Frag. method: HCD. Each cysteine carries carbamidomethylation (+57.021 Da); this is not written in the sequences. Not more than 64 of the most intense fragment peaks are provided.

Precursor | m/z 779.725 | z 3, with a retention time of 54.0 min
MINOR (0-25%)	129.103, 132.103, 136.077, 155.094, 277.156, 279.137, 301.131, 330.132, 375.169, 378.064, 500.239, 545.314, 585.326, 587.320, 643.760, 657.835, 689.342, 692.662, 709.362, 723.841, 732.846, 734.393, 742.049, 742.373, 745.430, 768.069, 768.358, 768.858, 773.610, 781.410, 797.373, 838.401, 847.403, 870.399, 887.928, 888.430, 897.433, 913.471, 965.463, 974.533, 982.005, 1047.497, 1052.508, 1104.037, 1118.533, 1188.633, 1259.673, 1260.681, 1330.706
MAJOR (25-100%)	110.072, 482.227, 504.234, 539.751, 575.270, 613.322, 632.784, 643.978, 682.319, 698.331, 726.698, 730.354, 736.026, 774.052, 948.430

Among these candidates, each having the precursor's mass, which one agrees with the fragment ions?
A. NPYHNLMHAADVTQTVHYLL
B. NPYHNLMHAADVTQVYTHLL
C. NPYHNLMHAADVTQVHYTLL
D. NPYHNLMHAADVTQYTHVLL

Choice A, NPYHNLMHAADVTQTVHYLL.

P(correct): 0.99
Identified fragments: 110.07 Imm-H, 132.10 y1, 136.08 Imm-Y, 375.17 b3, 504.23 b8++, 539.75 b9++, 545.31 y4, 575.27 b10++, 632.78 b11++, 682.32 b12++, 709.36 y18+++, 723.84 b13-H2O++, 732.85 b13++, 734.39 y13++, 745.43 y6, 774.05 parent-NH3+++, 838.40 b15-H2O++, 847.40 b15++, 870.40 b7, 887.93 b16-H2O++, 888.43 b16-H2O++ M+1, 913.47 y16++, 965.46 b17++, 974.53 y8, 982.01 y17++, 1188.63 y10, 1259.67 y11, 1260.68 y11 M+1, 1330.71 y12